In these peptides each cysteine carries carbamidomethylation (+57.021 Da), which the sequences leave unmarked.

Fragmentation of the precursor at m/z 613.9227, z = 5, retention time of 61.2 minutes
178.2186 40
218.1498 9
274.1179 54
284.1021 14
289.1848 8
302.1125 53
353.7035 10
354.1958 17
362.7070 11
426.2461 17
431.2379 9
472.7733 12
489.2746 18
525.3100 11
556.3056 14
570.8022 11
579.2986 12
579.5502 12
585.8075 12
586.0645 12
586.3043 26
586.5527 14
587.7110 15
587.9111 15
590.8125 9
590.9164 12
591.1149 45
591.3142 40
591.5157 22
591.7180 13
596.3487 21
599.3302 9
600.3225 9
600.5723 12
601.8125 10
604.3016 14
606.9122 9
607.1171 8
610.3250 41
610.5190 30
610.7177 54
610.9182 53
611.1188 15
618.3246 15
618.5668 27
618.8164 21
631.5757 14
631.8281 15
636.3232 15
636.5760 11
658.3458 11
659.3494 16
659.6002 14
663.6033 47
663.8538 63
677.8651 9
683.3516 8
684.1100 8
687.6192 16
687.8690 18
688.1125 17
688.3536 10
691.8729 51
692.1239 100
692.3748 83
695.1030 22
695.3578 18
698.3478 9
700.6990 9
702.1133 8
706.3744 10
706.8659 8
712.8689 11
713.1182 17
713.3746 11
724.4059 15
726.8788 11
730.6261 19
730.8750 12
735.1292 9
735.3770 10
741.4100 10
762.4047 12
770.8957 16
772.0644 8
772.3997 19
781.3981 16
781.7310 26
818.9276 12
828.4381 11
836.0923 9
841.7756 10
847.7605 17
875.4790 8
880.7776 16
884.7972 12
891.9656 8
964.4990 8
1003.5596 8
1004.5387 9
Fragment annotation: 610.72: parent-NH3(5+) isotope; 274.12: a2; 302.11: b2; 610.92: parent-NH3(5+) 2nd isotope; 610.33: parent-H2O(5+); 610.52: parent-NH3(5+); 781.73: b17(3+) isotope; 596.35: y6; 354.20: y7-NH3(2+); 847.76: b19(3+); 426.25: y4; 880.78: b20(3+); 781.40: b17(3+); 770.90: y13(2+); 611.12: parent-NH3(5+) 3rd isotope; 724.41: y7; 556.31: y10(2+); 284.10: b2-H2O; 818.93: b12-H2O(2+); 590.92: y23(5+); 585.81: b9(2+); 525.31: y5; 362.71: y7(2+); 841.78: y20(3+); 706.37: y12(2+); 218.15: y2; 431.24: y8(2+); 891.97: y14(2+); 289.18: y3
Peptide: DWIKDRVEQIK[+114.0429]EYHHLHQAVHAAK - 85% / DWIK[+114.0429]DRVEQIKEYHHLHQAVHAAK - 10%
The peaks do not settle the modification site.
Modifications: a diglycine remnant of ubiquitin on K11; Formula: C137H209N43O38; Monoisotopic mass: 3064.5744 Da; Error: +0.9 ppm; Backbone bonds with an ion: 15 of 23; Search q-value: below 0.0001; Protein match: E3 ubiquitin-protein ligase RNF213 (RNF213, Q63HN8); Residues: 1334-1357; Taxon: Homo sapiens; Neutral mass: 3064.577 Da; Order not shown by the fragments: I3-K4, D5-Q9, Y13-H14, H15-L16, A23-K24

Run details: The biological material was derived from Homo sapiens. Recorded for this sample: strain: HEK293T; material: cells; genotype: mysterin wild type overexpression; extract: K-ε-GG ubiquitin remnant peptide enrichment. Enzymatic digestion was performed using trypsin. The instrument in this experiment was Orbitrap Fusion Lumos; ions were fragmented by HCD.